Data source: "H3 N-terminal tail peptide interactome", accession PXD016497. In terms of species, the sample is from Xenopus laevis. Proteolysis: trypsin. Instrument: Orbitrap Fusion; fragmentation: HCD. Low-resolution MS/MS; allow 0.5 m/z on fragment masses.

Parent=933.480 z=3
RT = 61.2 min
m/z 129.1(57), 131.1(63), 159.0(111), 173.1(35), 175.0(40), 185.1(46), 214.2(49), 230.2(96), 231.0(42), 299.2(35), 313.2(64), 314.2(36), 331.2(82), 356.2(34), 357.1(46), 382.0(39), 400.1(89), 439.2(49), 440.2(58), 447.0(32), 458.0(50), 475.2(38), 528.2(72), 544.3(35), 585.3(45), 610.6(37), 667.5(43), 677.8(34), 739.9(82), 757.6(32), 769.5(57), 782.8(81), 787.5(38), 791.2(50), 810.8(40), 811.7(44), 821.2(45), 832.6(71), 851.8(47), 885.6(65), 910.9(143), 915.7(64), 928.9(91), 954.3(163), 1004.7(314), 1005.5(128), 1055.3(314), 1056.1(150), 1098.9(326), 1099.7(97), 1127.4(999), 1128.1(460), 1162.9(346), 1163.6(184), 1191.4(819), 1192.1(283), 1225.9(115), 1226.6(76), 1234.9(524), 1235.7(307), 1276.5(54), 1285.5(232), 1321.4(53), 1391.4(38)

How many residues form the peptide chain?
The peptide has 29 residues.

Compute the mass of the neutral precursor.
Multiplying (m/z − 1.00728) by 3 gives a neutral mass of 2797.418 Da.

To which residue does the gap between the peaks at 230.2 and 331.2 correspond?
The spacing comes out at 101.0. That corresponds to threonine (T), residue mass 101.0.

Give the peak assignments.
175.0 y_1, 1163.6 y_9, 667.5 y_11²⁺, 782.8 y_14²⁺, 832.6 y_15²⁺, 910.9 y_17²⁺, 954.3 y_18²⁺, 1055.3 y_20²⁺, 1098.9 y_21²⁺, 1127.4 y_22²⁺, 1162.9 y_23²⁺, 1191.4 y_24²⁺, 1234.9 y_25²⁺, 1285.5 y_26²⁺, 159.0 b_2, 230.2 b_3, 331.2 b_4, 475.2 b_6, 1225.9 y_25-H2O²⁺, 313.2 b_4-H2O, 400.1 b_5-H2O, 528.2 b_7-H2O, 585.3 b_8-H2O, 131.1 a_2, 1004.7 y_19²⁺ or b_23²⁺

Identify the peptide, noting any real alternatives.
SAATSGAGSTTSGVVSGSLGSREINYILR
Certainty: very strong, 99%